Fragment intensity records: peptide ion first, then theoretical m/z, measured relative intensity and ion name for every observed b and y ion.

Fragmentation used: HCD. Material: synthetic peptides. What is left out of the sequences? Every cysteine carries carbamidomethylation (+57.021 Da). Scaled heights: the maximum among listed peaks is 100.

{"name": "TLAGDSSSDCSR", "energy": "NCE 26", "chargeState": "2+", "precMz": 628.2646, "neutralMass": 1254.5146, "productMz": [215.1390,262.1510,286.1761,343.1976,422.1816,457.1694,458.2245,485.6802,521.1987,537.2086,545.2566,577.7408,624.2406,711.2726,798.3047,913.3316,970.3531,1041.3901], "I": [61,1,15,2,5,2,4,2,27,5,1,7,11,16,26,14,51,100], "assignment": ["b2","y2","b3","b4","y3","y8 2+","b5","y9 2+","y10 2+","y4","b6","y11 2+","y5","y6","y7","y8","y9","y10"]}

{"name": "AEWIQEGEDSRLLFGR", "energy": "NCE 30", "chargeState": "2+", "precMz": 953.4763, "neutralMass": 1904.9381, "productMz": [175.1190,201.0870,232.1404,379.2088,387.1663,482.2722,492.2929,500.2504,575.3042,605.3770,628.3090,639.8255,703.8548,757.3515,760.3968,848.5101,853.4365,963.5370,1058.4425,1149.6011,1278.6437,1301.5757,1414.6598,1731.8336], "I": [31,12,16,16,100,13,16,24,57,19,9,10,14,14,15,79,79,10,14,11,4,4,5,4], "assignment": ["y1","b2","y2","y3","b3","y8 2+","y4","b4","y10 2+","y5","b5","y11 2+","y12 2+","b6","y13 2+","y7","y14 2+","y8","b9","y10","y11","b11","b12","b15"]}

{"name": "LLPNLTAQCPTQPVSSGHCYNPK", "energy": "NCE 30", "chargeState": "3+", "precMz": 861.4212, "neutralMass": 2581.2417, "productMz": [147.1128,227.1754,244.1656,358.2085,438.2711,481.7111,521.2719,525.2271,623.2877,681.3025,687.3170,786.3672,818.3614,866.3825,875.3829,930.4118,962.4149,965.9304,1016.4542,1049.4469,1072.9962,1148.5153,1178.5441,1245.5681,1373.6267,1571.7271], "I": [3,11,29,8,7,3,3,14,54,14,2,94,11,27,14,9,15,14,26,47,8,9,16,100,4,17], "assignment": ["y1","b2","y2","y3","b4","y8 2+","y4","y9 2+","y11 2+","y5","y12 2+","y14 2+","y6","y15 2+","y7","y16 2+","y8","y17 2+","y18 2+","y9","y19 2+","y10","y21 2+","y11","y12","y14"]}

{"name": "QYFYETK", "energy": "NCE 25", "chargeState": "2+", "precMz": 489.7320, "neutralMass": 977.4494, "productMz": [147.1128,248.1605,270.6368,292.1292,344.1711,377.2031,425.7027,439.1976,540.2664,687.3348,832.3512,850.3981], "I": [21,93,1,12,54,50,3,4,100,77,2,9], "assignment": ["y1","y2","y4 2+","b2","y5 2+","y3","y6 2+","b3","y4","y5","b6","y6"]}

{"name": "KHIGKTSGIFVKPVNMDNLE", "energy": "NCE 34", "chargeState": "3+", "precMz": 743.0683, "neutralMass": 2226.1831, "productMz": [148.0604,261.1445,266.1612,375.1874,379.2452,436.2667,461.7771,535.3113,564.3616,584.8455,648.8929,665.4093,697.4194,746.9536,752.4413,803.9750,809.4628,869.4952,922.5469,927.0087,984.0302,1069.6152,1168.6837,1296.7787], "I": [100,69,46,6,48,12,23,26,14,28,11,5,9,9,9,12,12,9,23,26,49,15,32,15], "assignment": ["y1","y2","b2","y3","b3","b4","b9 2+","b10 2+","b5","b11 2+","b12 2+","b6","b13 2+","b14 2+","b7","b15 2+","b8","b16 2+","b9","b17 2+","b18 2+","b10","b11","b12"]}

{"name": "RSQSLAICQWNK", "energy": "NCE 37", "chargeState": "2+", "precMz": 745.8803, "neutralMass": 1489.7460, "productMz": [147.1128,261.1557,322.1797,372.1990,378.7218,447.2350,459.2310,460.2263,572.3151,575.2936,615.8060,624.3137,643.3522,735.3243,756.4363,848.4083,916.4669,919.4454,1044.5255,1230.6049,1247.6201,1344.6477], "I": [27,61,11,7,8,25,13,2,29,5,9,2,98,12,100,3,49,3,73,11,4,11], "assignment": ["y1","y2","b6 2+","b3","b7 2+","y3","b4","y7 2+","b5","y4","b10 2+","y10 2+","b6","y5","b7","y6","b8","y7","b9","b10","y10","b11"]}

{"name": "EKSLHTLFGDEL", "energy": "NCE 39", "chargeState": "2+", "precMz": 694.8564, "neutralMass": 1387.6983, "productMz": [132.1019,258.1448,261.1445,345.1768,348.6874,405.2294,458.2609,564.7878,580.2613,595.3198,696.3675,809.4516,956.5200,1013.5414,1128.5684,1257.6110], "I": [100,23,8,15,8,6,11,6,6,38,19,15,6,6,17,4], "assignment": ["y1","b2","y2","b3","b6 2+","b7 2+","b4","b10 2+","y5","b5","b6","b7","b8","b9","b10","b11"]}

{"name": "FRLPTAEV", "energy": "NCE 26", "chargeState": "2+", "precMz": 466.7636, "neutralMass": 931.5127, "productMz": [118.0863,247.1288,304.1768,343.7029,408.2242,417.2609,615.3613,686.3984,815.4410], "I": [37,6,4,7,27,8,25,71,100], "assignment": ["y1","y2","b2","b6 2+","b7 2+","b3","b5","b6","b7"]}

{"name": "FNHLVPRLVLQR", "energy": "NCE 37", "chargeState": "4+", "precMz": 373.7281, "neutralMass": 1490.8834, "productMz": [175.1190,303.1775,392.7612,399.1775,410.9313,416.2616,441.2876,490.8218,512.2616,515.3300,547.3638,628.4141], "I": [63,26,4,57,10,24,100,33,8,18,50,34], "assignment": ["y1","y2","y6 2+","b3","y10 3+","y3","y7 2+","y8 2+","b4","y4","y9 2+","y5"]}

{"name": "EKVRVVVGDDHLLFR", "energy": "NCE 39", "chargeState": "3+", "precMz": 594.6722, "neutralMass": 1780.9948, "productMz": [175.1190,257.1608,306.6950,322.1874,343.2108,356.2292,357.2133,400.7243,435.2714,458.2378,486.7485,513.3143,536.2827,548.3555,585.8170,612.3828,617.8306,674.3726,685.4144,711.4512,762.9359,800.4413,810.5196,915.4683,972.4897,982.5680,1071.5582,1097.5950], "I": [100,3,3,20,29,4,5,9,82,4,7,10,4,91,6,10,10,11,29,15,9,9,5,6,17,26,7,41], "assignment": ["y1","b4 2+","b5 2+","y2","y5 2+","b6 2+","b3","y6 2+","y3","y7 2+","y8 2+","b4","y9 2+","y4","y10 2+","b5","b11 2+","b12 2+","y5","b6","y13 2+","y6","b7","y7","y8","b9","y9","b10"]}

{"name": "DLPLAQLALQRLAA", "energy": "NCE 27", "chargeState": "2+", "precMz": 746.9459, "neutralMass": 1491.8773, "productMz": [161.0921,229.1183,274.1761,326.1711,430.2773,439.2551,510.2922,558.3358,610.3615,632.8904,638.3508,666.9036,671.4199,702.4221,742.4570,751.4349,822.4720,855.5411,935.5560,983.5997,1054.6367,1063.6146,1167.7208,1219.7157,1264.7736,1332.7998], "I": [2,8,2,15,15,9,16,15,28,100,8,3,21,4,36,10,8,20,5,26,21,1,5,5,8,2], "assignment": ["y2","b2","y3","b3","y4","b4","b5","y5","b11 2+","y12 2+","b6","b12 2+","y6","b13 2+","y7","b7","b8","y8","b9","y9","y10","b10","y11","b11","y12","b12"]}